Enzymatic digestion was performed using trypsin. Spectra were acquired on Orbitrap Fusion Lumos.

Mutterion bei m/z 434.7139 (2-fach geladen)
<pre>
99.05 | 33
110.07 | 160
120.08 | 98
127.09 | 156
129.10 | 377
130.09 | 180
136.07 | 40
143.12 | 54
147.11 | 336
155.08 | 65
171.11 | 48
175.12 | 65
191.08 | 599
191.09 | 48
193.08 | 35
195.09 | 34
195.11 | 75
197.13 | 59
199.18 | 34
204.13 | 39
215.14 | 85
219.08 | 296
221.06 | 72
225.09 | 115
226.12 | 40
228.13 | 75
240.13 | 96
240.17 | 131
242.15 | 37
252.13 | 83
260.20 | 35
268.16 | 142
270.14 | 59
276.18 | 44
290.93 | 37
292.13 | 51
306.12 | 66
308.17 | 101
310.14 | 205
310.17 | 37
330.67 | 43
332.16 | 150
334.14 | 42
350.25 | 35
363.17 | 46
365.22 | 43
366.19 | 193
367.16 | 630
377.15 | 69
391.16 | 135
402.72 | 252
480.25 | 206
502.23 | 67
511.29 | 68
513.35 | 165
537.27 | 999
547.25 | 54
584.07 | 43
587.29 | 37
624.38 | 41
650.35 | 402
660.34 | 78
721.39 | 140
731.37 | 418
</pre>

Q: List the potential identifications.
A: M[+15.9949]ALGLGM[+31.9898]K
Chance of being right: 90%

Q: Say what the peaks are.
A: 537.27 y5, 367.16 y3, 191.08 a2, 650.35 y6, 129.10 y1-H2O, 147.11 y1, 219.08 b2, 402.72 parent-CH4SO 2+, 480.25 y4, 310.14 y2, 130.09 y1-NH3, 332.16 b3, 268.16 b3-CH4SO, 721.39 y7, 391.16 internal GLGM[+31.9898], 228.13 internal GLG, 221.06 internal GM[+31.9898], 155.08 b2-CH4SO, 143.12 internal LG-CO, 292.13 y2-H2O, 171.11 internal LG, 334.14 internal LGM[+31.9898], 242.15 internal ALG

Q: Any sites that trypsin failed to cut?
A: No, none.